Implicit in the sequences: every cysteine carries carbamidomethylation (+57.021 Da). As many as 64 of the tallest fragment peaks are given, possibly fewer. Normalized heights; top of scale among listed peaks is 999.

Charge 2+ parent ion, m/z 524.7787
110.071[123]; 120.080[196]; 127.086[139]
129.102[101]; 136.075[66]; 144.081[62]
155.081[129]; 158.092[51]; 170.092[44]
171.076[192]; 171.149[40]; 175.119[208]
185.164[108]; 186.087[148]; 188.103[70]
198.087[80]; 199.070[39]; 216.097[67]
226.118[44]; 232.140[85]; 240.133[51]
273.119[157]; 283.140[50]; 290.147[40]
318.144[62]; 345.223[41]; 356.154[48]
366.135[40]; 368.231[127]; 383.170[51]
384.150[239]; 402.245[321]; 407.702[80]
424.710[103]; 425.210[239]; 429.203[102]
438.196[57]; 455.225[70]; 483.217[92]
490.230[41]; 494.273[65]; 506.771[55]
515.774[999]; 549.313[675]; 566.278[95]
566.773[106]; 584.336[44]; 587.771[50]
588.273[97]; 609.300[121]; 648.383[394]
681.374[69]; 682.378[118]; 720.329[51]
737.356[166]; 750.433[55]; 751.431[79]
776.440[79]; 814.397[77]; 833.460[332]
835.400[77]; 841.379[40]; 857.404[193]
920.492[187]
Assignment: QSGQVFGLGR (prob. 99%)
PTMs: none
Formula: C45H73N15O14
Calculated mass: 1047.5461 Da
Precursor mass error: -3.1 ppm
Share of listed intensity explained: 55%
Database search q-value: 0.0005
Source protein: Calponin-2 (CNN2, Q99439)
Protein positions: 257-266
Organism: Homo sapiens
Measured neutral mass: 1047.543 Da
Peptide ends: one end was not made by the enzyme
Peak labels:
110.071[123] = unassigned; 120.080[196] = imm(F); 127.086[139] = unassigned
129.102[101] = unassigned; 136.075[66] = unassigned; 144.081[62] = unassigned
155.081[129] = unassigned; 158.092[51] = y1-NH3; 170.092[44] = unassigned
171.076[192] = unassigned; 171.149[40] = unassigned; 175.119[208] = y1
185.164[108] = unassigned; 186.087[148] = int GQ; 188.103[70] = a2
198.087[80] = b2-H2O; 199.070[39] = b2-NH3; 216.097[67] = b2
226.118[44] = unassigned; 232.140[85] = y2; 240.133[51] = unassigned
273.119[157] = b3; 283.140[50] = unassigned; 290.147[40] = unassigned
318.144[62] = unassigned; 345.223[41] = y3; 356.154[48] = unassigned
366.135[40] = unassigned; 368.231[127] = unassigned; 383.170[51] = b4-H2O
384.150[239] = b4-NH3; 402.245[321] = y4; 407.702[80] = unassigned
424.710[103] = unassigned; 425.210[239] = unassigned; 429.203[102] = unassigned
438.196[57] = unassigned; 455.225[70] = unassigned; 483.217[92] = b5-NH3
490.230[41] = unassigned; 494.273[65] = unassigned; 506.771[55] = unassigned
515.774[999] = prec-H2O++; 549.313[675] = y5; 566.278[95] = unassigned
566.773[106] = unassigned; 584.336[44] = unassigned; 587.771[50] = unassigned
588.273[97] = unassigned; 609.300[121] = unassigned; 648.383[394] = y6
681.374[69] = unassigned; 682.378[118] = unassigned; 720.329[51] = unassigned
737.356[166] = unassigned; 750.433[55] = unassigned; 751.431[79] = unassigned
776.440[79] = y7; 814.397[77] = unassigned; 833.460[332] = y8
835.400[77] = unassigned; 841.379[40] = unassigned; 857.404[193] = unassigned
920.492[187] = y9

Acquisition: The sample derives from Homo sapiens. Digestion enzyme: trypsin. For these measurements the instrument was Orbitrap Exploris 480 and fragmentation was done by HCD.